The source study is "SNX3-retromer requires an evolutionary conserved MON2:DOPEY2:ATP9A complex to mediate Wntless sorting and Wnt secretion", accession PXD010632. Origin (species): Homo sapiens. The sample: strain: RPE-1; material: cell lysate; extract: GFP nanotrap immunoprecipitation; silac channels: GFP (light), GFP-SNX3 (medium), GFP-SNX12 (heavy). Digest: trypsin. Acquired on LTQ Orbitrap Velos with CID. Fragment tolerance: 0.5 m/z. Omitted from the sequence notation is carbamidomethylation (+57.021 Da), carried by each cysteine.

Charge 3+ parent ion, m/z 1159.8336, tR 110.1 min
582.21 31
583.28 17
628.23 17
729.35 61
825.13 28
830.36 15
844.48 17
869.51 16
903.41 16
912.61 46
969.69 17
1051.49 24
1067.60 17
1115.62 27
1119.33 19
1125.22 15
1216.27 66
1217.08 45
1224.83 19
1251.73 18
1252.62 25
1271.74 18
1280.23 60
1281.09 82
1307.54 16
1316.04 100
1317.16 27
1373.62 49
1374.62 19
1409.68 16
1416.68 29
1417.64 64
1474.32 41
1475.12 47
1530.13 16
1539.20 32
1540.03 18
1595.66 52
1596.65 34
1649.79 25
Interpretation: QCLEDSDAGASNEYDSSPAAWNK(+8)EDFPWSGK(+8)
Match probability: 0.99
Not ruled out: none found
PTMs: a heavy SILAC label on K23 and a heavy SILAC label on K31 | Formula: C136[13C]12H209N35[15N]4O56S | Mass error: +2.3 ppm | Share of listed intensity explained: 48% | Bonds covered: 14 of 30 | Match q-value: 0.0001 | Source protein: ATP-dependent DNA helicase Q1 (RECQL, P46063) | Protein positions: 48-78 | Species: Homo sapiens | Observed mass: 3476.479 Da
Fragment matches:
582.21,y(5)+
628.23,b(5)-H2O+
729.35,y(6)+
825.13,y(14)++
830.36,b(7)-H2O+
844.48,y(7)+
903.41,y(16)-NH3++ or y(16)-H2O++
969.69,y(17)++
1115.62,y(19)++
1216.27,y(21)++
1251.73,y(22)++
1280.23,y(23)++
1316.04,y(24)++
1409.68,y(11)+
1416.68,y(26)++
1474.32,y(27)++
1530.13,y(28)-NH3++ or y(28)-H2O++
1595.66,y(29)++